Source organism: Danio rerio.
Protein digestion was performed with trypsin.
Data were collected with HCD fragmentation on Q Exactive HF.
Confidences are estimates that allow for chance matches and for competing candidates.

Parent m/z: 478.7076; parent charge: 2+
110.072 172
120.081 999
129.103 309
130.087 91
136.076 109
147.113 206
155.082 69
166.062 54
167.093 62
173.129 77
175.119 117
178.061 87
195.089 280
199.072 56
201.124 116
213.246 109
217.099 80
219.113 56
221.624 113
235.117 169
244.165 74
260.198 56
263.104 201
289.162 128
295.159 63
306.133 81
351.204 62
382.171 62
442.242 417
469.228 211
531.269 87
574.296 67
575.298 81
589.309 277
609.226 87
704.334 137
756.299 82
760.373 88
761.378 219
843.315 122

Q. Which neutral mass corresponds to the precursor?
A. 955.401 Da; that is (m/z − 1.00728) times 2.

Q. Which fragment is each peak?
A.
m/z 175.119: y1 +R
m/z 609.226: y5
m/z 756.299: y6 +F
m/z 843.315: y7 +S
m/z 201.124: b2 +IS
m/z 173.129: a2
m/z 120.081: imm F

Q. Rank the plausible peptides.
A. ISFGC[+57.0215]C[+57.0215]GR (high)

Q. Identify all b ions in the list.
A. b2.